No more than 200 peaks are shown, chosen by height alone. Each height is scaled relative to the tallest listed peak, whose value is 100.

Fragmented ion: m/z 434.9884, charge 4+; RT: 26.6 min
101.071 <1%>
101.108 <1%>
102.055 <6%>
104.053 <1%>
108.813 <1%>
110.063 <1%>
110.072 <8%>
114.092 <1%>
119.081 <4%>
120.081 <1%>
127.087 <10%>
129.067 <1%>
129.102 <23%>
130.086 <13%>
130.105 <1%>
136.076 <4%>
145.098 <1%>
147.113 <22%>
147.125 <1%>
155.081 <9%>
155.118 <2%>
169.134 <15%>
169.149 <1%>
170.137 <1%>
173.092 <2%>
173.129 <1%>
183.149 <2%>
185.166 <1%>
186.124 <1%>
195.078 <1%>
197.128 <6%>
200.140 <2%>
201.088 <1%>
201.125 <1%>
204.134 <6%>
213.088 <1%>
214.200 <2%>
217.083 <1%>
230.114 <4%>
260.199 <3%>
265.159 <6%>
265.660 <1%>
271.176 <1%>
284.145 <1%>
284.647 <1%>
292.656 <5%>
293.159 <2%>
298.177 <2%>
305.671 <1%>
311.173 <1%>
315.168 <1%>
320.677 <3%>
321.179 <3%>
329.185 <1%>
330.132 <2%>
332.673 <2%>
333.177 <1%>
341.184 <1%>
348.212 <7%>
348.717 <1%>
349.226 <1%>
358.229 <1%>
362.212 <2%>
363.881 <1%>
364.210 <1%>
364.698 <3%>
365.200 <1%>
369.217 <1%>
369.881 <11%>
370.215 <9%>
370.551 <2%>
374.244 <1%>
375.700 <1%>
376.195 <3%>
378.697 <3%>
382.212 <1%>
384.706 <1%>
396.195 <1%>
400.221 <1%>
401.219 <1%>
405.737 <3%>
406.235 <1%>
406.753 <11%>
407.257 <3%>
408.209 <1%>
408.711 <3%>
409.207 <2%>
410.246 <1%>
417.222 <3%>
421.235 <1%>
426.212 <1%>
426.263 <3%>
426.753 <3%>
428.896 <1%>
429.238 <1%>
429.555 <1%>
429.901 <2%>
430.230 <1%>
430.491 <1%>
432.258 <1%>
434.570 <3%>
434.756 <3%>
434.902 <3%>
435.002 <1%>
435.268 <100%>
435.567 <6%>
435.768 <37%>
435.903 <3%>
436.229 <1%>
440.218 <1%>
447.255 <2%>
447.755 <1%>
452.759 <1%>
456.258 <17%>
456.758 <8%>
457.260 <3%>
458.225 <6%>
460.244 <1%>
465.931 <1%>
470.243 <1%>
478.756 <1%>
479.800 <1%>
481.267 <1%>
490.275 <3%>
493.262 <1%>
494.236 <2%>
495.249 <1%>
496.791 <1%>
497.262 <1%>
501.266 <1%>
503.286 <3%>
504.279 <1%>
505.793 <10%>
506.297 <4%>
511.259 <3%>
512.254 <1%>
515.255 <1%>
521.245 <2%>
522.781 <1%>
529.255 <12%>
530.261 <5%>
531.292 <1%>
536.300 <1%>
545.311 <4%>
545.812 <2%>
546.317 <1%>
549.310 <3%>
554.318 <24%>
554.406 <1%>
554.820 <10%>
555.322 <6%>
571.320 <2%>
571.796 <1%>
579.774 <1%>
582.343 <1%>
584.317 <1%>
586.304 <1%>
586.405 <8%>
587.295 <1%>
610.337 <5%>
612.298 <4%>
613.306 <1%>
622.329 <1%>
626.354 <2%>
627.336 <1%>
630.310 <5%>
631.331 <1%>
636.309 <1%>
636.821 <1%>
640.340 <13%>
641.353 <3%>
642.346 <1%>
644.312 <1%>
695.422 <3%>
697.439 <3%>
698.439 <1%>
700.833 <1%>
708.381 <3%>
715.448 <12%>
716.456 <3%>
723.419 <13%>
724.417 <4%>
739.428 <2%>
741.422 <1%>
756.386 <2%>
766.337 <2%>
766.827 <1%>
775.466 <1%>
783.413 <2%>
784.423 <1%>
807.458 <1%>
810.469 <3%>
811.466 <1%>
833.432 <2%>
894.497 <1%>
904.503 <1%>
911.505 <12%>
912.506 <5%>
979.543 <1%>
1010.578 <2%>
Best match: KAEEATPVTALRHEGK - near certain
Mods: none
Measured neutral mass: 1735.924 Da
Order not fixed by the main ion series: K1-A2, L11-R12, H13-E14
Peak identities: 101.108 a1 | 102.055 imm E | 110.072 imm H | 129.102 y1-H2O | 130.086 y1-NH3 | 130.105 y1-H2O iso1 | 147.113 y1 | 186.124 y2-H2O | 200.140 b2 | 204.134 y2 | 298.177 int(TPV) | 311.173 b3-H2O | 315.168 y3-H2O | 329.185 b3 | 330.132 int(AEE) | 369.881 y10+++ | 370.215 y10+++ iso1 | 370.551 y10+++ iso2 | 405.737 y7++ | 406.235 y7++ iso1 | 430.230 a4 | 430.491 p-H2O++++ | 440.218 b4-H2O | 447.255 y8-H2O++ | 447.755 y8-H2O++ iso1 | 456.258 y8++ | 456.758 y8++ iso1 | 457.260 y8++ iso2 | 458.225 b4 | 470.243 y4 | 496.791 y9-H2O++ | 501.266 a5 | 505.793 y9++ | 506.297 y9++ iso1 | 511.259 b5-H2O | 529.255 b5 | 530.261 b5 iso1 | 545.311 y10-H2O++ | 545.812 y10-H2O++ iso1 | 546.317 y10-H2O++ iso2 | 554.318 y10++ | 554.820 y10++ iso1 | 555.322 y10++ iso2 | 612.298 b6-H2O | 613.306 b6-H2O iso1 | 630.310 b6 | 739.428 y6 | 810.469 y7 | 811.466 y7 iso1 | 911.505 y8 | 912.506 y8 iso1 | 1010.578 y9

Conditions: The sample was prepared from Mus musculus. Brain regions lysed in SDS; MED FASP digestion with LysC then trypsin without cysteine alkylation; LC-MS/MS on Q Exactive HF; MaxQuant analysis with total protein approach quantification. The sample: strain: C57BL/10J; extract: SDS lysate, MED FASP LysC and trypsin digest. The protease used was trypsin. Instrument: Q Exactive HF; fragmentation: HCD.